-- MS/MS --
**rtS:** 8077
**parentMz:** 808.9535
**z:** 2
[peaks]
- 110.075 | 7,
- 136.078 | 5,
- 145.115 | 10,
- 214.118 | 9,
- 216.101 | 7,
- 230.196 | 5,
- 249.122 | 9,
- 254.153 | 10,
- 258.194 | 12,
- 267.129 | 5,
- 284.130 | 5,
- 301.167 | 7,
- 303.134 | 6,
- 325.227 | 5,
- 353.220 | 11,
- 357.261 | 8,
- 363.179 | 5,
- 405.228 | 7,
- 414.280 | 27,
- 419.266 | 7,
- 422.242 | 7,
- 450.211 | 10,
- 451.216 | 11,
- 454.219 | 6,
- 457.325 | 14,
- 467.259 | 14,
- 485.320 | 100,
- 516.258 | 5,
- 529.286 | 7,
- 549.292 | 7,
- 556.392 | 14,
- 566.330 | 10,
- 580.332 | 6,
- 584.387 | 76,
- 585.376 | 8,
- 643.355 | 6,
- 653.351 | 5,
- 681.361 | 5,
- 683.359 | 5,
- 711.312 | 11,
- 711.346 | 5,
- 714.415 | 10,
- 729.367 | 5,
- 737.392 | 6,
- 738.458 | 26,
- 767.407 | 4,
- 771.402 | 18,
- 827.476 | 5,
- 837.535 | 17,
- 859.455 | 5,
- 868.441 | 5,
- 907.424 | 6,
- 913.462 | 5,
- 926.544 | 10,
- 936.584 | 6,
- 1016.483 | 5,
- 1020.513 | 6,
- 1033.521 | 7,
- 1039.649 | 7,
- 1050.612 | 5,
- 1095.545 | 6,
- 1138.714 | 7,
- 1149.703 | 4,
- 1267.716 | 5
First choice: (itraq4)-IVGAVPGVVNVSNTF (very strong)
PTMs: an iTRAQ 4-plex tag on the N-terminus
Calculated monoisotopic mass: 1615.9055 Da
Precursor error: -8.1 ppm
Share of listed intensity explained: 54%
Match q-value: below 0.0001
Species: Acidithiobacillus ferrooxidans
Peak labels: 267.129: y2 +TF; 1033.521: y10; 258.194: b1 +(itraq4)-I; 357.261: b2 +V; 414.280: b3 +G; 485.320: b4 +A; 584.387: b5 +V; 738.458: b7 +PG; 837.535: b8 +V; 936.584: b9 +V; 1149.703: b11 +NV; 249.122: y2-H2O; 1016.483: y10-NH3; 230.196: a1; 457.325: a4; 556.392: a5; 214.118: int(VN); 467.259: int(PGVVN); 566.330: int(PGVVNV)

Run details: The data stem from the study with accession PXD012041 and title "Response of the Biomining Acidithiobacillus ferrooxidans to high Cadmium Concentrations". Sample: Acidithiobacillus ferrooxidans ATCC 53993. The sample: strain: ATCC 53993; material: cells; itraq mix: control (114), adapted to 100 mM CdSO4 (115), 60 min shock in 75 mM CdSO4 (116). Proteins were subjected to digestion with trypsin. Run on TripleTOF 5600.